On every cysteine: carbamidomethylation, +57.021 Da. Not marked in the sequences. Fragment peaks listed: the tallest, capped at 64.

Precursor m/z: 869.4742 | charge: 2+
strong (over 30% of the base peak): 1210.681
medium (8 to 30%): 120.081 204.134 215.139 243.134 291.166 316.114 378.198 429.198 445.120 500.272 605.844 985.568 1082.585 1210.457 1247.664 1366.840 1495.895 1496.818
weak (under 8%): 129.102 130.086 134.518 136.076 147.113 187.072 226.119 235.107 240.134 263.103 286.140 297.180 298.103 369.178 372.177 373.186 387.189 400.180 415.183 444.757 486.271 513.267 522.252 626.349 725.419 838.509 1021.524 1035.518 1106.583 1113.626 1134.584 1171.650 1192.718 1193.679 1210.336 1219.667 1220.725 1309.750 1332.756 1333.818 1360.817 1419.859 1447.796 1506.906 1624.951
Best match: no confident match

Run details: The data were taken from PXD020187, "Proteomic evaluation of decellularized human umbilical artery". Taxon: Homo sapiens. Conditions of this sample: material: umbilical artery; treatment: native (not decellularized). Proteins were cut into peptides with trypsin. MS/MS on LTQ, fragmentation by HCD.